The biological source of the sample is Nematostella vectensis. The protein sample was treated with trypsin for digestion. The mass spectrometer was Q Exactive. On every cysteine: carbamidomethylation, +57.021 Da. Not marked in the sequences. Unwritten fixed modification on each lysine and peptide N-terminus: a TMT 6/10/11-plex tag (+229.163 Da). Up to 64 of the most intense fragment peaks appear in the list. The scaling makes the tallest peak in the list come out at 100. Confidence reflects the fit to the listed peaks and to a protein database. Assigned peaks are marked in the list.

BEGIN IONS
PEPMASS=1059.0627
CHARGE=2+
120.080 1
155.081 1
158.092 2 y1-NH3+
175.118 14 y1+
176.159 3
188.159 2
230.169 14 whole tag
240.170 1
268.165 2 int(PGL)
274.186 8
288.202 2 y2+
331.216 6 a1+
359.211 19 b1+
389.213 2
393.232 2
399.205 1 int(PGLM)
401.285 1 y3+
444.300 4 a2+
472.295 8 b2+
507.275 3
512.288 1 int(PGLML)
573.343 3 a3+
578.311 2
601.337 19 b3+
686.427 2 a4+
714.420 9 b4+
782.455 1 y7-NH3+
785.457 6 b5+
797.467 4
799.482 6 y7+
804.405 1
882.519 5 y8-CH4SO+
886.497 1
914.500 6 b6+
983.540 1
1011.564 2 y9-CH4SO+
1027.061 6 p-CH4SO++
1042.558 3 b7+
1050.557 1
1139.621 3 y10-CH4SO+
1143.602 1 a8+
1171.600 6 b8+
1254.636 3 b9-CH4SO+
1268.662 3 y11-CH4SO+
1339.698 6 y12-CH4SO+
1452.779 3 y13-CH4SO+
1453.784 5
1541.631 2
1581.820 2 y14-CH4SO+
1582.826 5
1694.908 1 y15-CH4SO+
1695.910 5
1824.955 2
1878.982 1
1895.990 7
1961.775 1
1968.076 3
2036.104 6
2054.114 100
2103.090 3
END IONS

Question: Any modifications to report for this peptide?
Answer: Modified: yes (oxidation on M9).

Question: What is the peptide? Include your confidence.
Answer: EIEIAEQEM(ox)PGLMLLR
Certainty: 98%
Alternatives: none found

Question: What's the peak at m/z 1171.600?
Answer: m/z 1171.600 is labelled b8+, which refers to the first 8 residues (EIEIAEQE), charge 1+.

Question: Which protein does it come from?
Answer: Adenosylhomocysteinase (NEMVEDRAFT_v1g192745, A7SRK8), residues 68 to 83.

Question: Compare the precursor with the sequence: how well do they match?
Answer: Calculated m/z 1059.0628 implies an error of -0.1 ppm.